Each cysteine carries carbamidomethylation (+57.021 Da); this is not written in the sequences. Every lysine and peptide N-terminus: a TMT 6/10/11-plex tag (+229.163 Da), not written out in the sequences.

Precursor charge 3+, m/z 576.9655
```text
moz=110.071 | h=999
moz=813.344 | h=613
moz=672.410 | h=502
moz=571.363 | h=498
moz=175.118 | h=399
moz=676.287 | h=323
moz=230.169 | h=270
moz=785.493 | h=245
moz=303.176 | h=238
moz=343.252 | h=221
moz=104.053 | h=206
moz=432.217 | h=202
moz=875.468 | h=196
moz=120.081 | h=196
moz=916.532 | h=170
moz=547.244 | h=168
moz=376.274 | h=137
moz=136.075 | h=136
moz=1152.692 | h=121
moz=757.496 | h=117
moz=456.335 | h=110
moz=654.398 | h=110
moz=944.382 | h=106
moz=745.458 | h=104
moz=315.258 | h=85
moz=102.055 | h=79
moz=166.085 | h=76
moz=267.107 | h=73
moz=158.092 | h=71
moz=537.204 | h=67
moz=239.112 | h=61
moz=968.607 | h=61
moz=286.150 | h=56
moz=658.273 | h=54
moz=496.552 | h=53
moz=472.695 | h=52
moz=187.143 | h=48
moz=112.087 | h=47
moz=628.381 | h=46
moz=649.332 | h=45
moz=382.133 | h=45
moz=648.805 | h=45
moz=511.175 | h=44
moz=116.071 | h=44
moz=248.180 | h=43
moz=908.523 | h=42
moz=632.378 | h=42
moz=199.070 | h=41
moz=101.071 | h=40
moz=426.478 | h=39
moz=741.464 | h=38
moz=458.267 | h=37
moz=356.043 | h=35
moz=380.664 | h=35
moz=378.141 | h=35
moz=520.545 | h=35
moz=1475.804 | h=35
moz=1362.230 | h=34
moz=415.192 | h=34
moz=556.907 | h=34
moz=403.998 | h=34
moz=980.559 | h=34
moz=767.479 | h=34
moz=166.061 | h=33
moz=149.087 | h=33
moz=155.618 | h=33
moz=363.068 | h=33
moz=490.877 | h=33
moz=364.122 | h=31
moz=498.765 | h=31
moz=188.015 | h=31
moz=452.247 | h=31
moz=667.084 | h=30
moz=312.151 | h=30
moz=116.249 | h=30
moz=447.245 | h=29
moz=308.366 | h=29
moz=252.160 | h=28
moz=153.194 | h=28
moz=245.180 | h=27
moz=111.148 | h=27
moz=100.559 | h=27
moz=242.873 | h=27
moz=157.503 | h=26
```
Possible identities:
1. ILDTLMHEDEQR (near certain, 99%)
PTMs: only the fixed ones | Molecular formula: C70[13C]4H122N19[15N]O25S | Theoretical neutral mass: 1727.8715 Da | Intensity explained: 72% | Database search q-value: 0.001 | Source protein: Uncharacterized protein (NEMVEDRAFT_v1g247373, A7STU3) | Protein positions: 445-456 | Observed mass: 1727.875 Da | Stretches of unproven order: none
What each peak is: 175.118 [y1]; 303.176 [y2]; 432.217 [y3]; 547.244 [y4]; 676.287 [y5]; 813.344 [y6]; 944.382 [y7]; 472.695 [y7(2+)]; 343.252 [b1]; 456.335 [b2]; 571.363 [b3]; 672.410 [b4]; 785.493 [b5]; 916.532 [b6]; 649.332 [b9(2+)]; 158.092 [y1-NH3]; 286.150 [y2-NH3]; 415.192 [y3-NH3]; 658.273 [y5-H2O]; 654.398 [b4-H2O]; 767.479 [b5-H2O]; 315.258 [a1]; 757.496 [a5]; 239.112 [int HE-CO]; 267.107 [int HE]; 364.122 [int HED-H2O]; 382.133 [int HED]; 511.175 [int HEDE]; 101.071 [imm. Q]; 102.055 [imm. E]; 104.053 [imm. M]; 110.071 [imm. H]; 112.087 [imm. R-NH3]; 230.169 [tag ion]

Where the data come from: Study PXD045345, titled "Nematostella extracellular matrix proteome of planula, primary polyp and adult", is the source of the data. Origin (species): Nematostella vectensis. Recorded for this sample: material: decellularized mesoglea (extracellular matrix). Digested with trypsin. Instrument = Q Exactive.